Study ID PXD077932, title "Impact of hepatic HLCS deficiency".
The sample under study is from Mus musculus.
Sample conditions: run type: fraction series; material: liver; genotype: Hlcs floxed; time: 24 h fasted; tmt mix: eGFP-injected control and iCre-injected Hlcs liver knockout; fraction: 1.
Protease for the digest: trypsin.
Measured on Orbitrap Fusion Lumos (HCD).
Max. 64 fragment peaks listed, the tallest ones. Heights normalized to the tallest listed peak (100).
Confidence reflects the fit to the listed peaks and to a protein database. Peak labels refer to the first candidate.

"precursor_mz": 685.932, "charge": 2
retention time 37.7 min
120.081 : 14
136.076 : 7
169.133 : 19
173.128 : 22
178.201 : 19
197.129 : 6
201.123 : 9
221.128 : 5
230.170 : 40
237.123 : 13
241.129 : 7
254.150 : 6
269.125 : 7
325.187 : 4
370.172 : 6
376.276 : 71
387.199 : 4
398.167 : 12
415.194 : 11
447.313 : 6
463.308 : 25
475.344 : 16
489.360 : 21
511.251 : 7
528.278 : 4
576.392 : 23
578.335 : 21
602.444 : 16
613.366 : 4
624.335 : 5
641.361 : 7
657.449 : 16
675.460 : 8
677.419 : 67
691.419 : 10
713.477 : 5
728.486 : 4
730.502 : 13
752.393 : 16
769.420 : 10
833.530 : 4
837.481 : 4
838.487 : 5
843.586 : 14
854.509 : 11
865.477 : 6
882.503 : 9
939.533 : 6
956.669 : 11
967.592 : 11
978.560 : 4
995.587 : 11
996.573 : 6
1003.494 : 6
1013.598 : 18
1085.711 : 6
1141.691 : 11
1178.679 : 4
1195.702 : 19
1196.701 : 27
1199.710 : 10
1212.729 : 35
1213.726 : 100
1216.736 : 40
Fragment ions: 376.276: y_1 +K[TMT6plex]; 489.360: y_2 +L; 602.444: y_3 +I; 730.502: y_4 +Q; 843.586: y_5 +L; 956.669: y_6 +I; 1085.711: y_7 +E; 415.194: b_3 +REE; 528.278: b_4 +I; 641.361: b_5 +L; 769.420: b_6 +Q; 882.503: b_7 +I; 995.587: b_8 +L; 713.477: y_4-NH3; 269.125: b_2-NH3; 398.167: b_3-NH3; 511.251: b_4-NH3; 624.335: b_5-NH3; 752.393: b_6-NH3; 865.477: b_7-NH3; 978.560: b_8-NH3; 387.199: a_3; 613.366: a_5; 854.509: a_7; 967.592: a_8; 677.419: parent-NH3++; 230.170: cleaved tag
Peptide: REEILQILK[TMT6plex] (secure, 99%)
PTMs: a TMT 6/10/11-plex tag on K9; Elemental formula: C59[13C]4H112N15[15N]O17; Protein match: Microsomal triglyceride transfer protein large subunit (Mttp, O08601); Residues: 341-349